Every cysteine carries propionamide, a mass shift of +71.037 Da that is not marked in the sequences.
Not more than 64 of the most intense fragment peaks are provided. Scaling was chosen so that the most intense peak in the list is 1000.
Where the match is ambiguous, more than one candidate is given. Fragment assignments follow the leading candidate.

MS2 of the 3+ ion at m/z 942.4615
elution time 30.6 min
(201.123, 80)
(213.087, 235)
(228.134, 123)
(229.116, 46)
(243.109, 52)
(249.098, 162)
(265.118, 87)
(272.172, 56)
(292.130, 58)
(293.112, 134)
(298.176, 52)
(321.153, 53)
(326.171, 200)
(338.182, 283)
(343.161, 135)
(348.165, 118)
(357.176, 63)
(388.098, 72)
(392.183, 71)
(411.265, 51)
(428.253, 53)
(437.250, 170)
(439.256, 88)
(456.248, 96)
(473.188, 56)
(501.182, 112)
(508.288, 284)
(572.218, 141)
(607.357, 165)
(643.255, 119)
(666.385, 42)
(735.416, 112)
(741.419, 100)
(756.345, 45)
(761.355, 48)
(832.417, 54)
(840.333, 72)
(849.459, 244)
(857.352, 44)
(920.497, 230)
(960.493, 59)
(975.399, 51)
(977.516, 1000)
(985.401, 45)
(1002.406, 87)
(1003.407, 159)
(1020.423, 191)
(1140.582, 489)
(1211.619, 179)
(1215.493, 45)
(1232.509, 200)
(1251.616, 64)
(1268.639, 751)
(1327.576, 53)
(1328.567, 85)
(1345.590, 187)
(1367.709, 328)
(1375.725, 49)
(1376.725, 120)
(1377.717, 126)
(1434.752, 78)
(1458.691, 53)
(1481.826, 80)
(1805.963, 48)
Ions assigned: internal PD at 213.087, b3 at 228.134, internal NQ at 243.109, internal GAY at 292.130, y2-17 at 321.153, internal PDL at 326.171, y2 at 338.182, b4 at 343.161, a5 at 428.253, y3 at 437.250, internal PDLI at 439.256, b5 at 456.248, y4 at 508.288, y5 at 607.357, y6 at 735.416, b9-17 at 840.333, y7 at 849.459, y8 at 920.497, y9-17 at 960.493, y9 at 977.516, b10-17 at 1003.407, b10 at 1020.423, y10 at 1140.582, y11 at 1211.619, b12-17 at 1215.493, b12 at 1232.509, y12-17 at 1251.616, y12 at 1268.639, b13-18 at 1327.576, b13-17 at 1328.567, b13 at 1345.590, y13 at 1367.709, b14 at 1458.691, y17 at 1805.963
Peptide call: GAVDIDDNGYPDLIVGAYGANQVAVYR (very high)
Modified residues: none | Formula: C125H189N33O42 | Share of listed intensity explained: 73% | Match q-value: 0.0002 | Taxon: Homo sapiens | Order taken from the database: G1-V3, D6-Y10, P11-D12, Y26-R27

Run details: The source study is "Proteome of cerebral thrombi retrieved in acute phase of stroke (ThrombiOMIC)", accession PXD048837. organism=Homo sapiens. Sample conditions: material: cerebral thrombus; clinical group: acute ischemic stroke with large vessel occlusion; treatment: mechanical thrombectomy; extract: gel portion 130-40 kDa, in-gel tryptic digest. Digest: trypsin. MS instrument: Q Exactive | fragmentation: HCD.